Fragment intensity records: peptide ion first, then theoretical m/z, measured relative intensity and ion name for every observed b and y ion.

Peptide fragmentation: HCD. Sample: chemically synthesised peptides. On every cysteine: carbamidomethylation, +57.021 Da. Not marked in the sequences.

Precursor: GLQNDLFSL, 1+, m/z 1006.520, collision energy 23
171.113 1 b2
299.171 6 b3
366.202 2 y3
413.214 7 b4
479.286 2 y4
528.241 23 b5
594.313 2 y5
641.325 65 b6
708.356 12 y6
788.394 100 b7
836.415 15 y7
875.426 51 b8

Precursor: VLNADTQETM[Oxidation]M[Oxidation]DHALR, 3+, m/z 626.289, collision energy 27
175.119 5 y1
213.160 28 b2
248.653 1 y4^2
288.203 3 y2
327.203 10 b3
359.240 3 y3
398.240 3 b4
453.202 1 y7^2
496.299 3 y4
503.726 3 y8^2
513.267 1 b5
568.247 5 y9^2
611.326 2 y5
614.314 1 b6
632.276 6 y10^2
682.800 18 y11^2
740.314 30 y12^2
758.361 2 y6
775.832 30 y13^2
832.854 100 y14^2
889.396 13 y15^2
905.397 2 y7
1006.444 4 y8
1135.487 3 y9
1263.546 1 y10
1364.593 1 y11
1479.620 1 y12

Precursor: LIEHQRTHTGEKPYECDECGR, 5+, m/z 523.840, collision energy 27
175.119 4 y1
196.589 7 y3^2
227.175 11 b2
232.140 42 y2
261.110 1 y4^2
318.624 2 y5^2
339.186 1 b8^3
372.868 1 b9^3
391.876 1 b10^3
392.171 100 y3
398.639 4 y6^2
434.890 1 b11^3
477.588 2 b12^3
508.275 7 b8^2
521.214 25 y4
534.217 2 y13^3
564.294 3 b14^3
607.308 25 b15^3
636.241 14 y5
651.831 3 b11^2
660.651 20 b16^3
698.994 92 b17^3
708.306 3 y17^3
742.008 23 b18^3
750.298 3 y12^2
796.271 4 y6

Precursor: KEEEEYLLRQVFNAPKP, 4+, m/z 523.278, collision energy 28
116.071 62 y1
171.113 11 y3^2
244.166 5 y2
258.145 7 b2
263.653 3 y5^2
323.140 3 b5^2
337.187 3 y6^2
341.218 49 y3
387.187 5 b3
404.672 4 b6^2
412.255 24 y4
440.226 5 b10^3
516.230 18 b4
526.298 65 y5
528.801 9 y9^2
583.965 6 b14^3
585.343 65 y10^2
595.806 17 b9^2
641.885 54 y11^2
645.273 45 b5
659.836 78 b10^2
673.367 12 y6
709.370 100 b11^2
723.417 19 y12^2
782.904 22 b12^2
808.336 38 b6
839.925 28 b13^2
875.444 5 b14^2
921.420 7 b7

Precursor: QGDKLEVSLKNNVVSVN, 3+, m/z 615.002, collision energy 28
133.061 100 y1
232.129 19 y2
319.161 9 y3
542.293 6 b5
586.835 30 y11^2
663.854 12 b12^2
671.336 6 b6
713.388 25 b13^2
762.923 20 b14^2
770.404 12 b7
806.439 25 b15^2
855.973 17 b16^2
857.436 5 b8
970.520 6 b9

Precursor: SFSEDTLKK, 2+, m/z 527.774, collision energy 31
147.113 22 y1
235.108 31 b2
275.208 9 y2
322.140 4 b3
388.292 2 y3
410.724 12 y7^2
484.258 15 y8^2
489.340 6 y4
604.366 12 y5
733.409 12 y6
820.441 100 y7
967.509 3 y8

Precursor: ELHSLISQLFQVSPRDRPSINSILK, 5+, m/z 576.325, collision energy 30
147.113 14 y1
243.134 3 b2
260.197 8 y2
347.200 2 b6^2
380.193 7 b3
390.716 2 b7^2
454.745 2 b8^2
467.225 9 b4
494.951 3 y13^3
511.287 2 b9^2
514.317 2 y9^2
527.974 10 y14^3
570.660 30 y15^3
580.309 23 b5
619.683 100 y16^3
657.378 84 y17^3
693.393 16 b6
700.064 20 y18^3
729.074 33 y19^3
780.425 5 b7
790.428 2 b14^2
855.487 4 y15^2
871.525 2 y8
908.484 7 b8
929.021 3 y16^2
985.563 3 y17^2
1021.568 2 b9

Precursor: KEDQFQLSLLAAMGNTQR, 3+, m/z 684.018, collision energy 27
175.119 14 y1
303.178 5 y2
353.669 9 y6^2
388.682 6 b6^2
404.225 5 y3
424.706 4 y8^2
445.224 3 b7^2
481.248 4 y9^2
488.740 9 b8^2
501.230 6 b4
518.268 15 y4
545.282 16 b9^2
575.290 100 y5
581.306 4 y11^2
601.824 25 b10^2
637.343 25 b11^2
637.848 13 y12^2
648.299 7 b5
672.862 12 b12^2
706.330 62 y6
776.357 11 b6
777.367 72 y7
848.404 60 y8
889.441 9 b7
961.475 20 y17^2
961.488 20 y9
976.473 14 b8
1074.572 4 y10
1089.557 33 b9
1161.604 2 y11
1202.642 4 b10
1273.679 2 b11
1274.688 3 y12
1344.716 3 b12

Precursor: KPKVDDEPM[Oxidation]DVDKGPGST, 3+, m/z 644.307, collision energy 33
120.066 22 y1
207.098 11 y2
226.155 24 b2
284.676 1 b5^2
342.190 6 b6^2
354.250 5 b3
361.172 20 y4
380.695 1 y8^2
406.711 7 b7^2
418.193 26 y5
438.209 1 y9^2
453.318 7 b4
455.237 37 b8^2
511.727 3 y10^2
528.755 23 b9^2
546.288 20 y6
560.253 100 y11^2
568.345 7 b5
586.269 23 b10^2
635.803 4 b11^2
661.315 57 y7
683.372 22 b6
693.316 2 b12^2
757.364 2 b13^2
760.384 20 y8
785.875 2 b14^2
812.415 75 b7
853.383 2 y16^2
862.912 2 b16^2
875.411 41 y9
901.909 3 y17^2
906.428 3 b17^2
909.468 1 b8
1022.446 10 y10
1056.503 3 b9
1119.499 3 y11
1171.530 2 b10